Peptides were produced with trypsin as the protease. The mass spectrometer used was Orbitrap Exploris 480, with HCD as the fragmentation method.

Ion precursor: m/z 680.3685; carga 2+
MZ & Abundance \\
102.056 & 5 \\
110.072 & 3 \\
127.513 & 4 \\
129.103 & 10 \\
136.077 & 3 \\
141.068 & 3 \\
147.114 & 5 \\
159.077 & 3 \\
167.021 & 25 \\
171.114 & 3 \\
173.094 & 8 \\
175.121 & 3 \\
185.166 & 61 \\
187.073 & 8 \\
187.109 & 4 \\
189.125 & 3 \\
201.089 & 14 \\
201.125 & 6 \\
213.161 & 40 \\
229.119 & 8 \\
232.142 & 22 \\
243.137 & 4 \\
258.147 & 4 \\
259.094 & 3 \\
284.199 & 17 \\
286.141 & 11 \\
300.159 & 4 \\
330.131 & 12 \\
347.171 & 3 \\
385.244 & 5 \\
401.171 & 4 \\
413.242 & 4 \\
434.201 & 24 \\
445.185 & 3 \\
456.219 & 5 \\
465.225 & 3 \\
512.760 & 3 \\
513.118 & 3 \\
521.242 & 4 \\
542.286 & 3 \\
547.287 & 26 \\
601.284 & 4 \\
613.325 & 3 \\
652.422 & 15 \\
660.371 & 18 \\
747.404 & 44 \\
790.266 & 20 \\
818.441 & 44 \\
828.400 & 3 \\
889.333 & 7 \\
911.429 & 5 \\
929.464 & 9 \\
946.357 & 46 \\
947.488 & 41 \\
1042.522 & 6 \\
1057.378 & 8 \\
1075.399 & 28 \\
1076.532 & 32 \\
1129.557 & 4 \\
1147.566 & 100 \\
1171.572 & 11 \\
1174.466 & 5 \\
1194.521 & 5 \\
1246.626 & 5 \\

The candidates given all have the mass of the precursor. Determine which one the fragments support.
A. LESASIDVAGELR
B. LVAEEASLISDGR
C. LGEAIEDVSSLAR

B fits best.

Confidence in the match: probable
Ion assignments:
- 102.06: imm. E
- 141.07: int. AS-H2O
- 159.08: int. AS
- 171.11: int. VA
- 173.09: int. AE-CO
- 175.12: y1
- 185.17: a2
- 201.09: int. AE
- 201.13: int. SL
- 213.16: b2
- 232.14: y2
- 259.09: int. EE
- 284.20: b3
- 300.16: int. VAE
- 330.13: int. AEE
- 347.17: y3
- 385.24: a4
- 401.17: int. AEEA
- 413.24: b4
- 434.20: y4
- 542.29: b5
- 547.29: y5
- 613.33: b6
- 660.37: y6
- 747.40: y7
- 818.44: y8
- 947.49: y9
- 1076.53: y10
- 1129.56: y11-H2O
- 1147.57: y11
- 1246.63: y12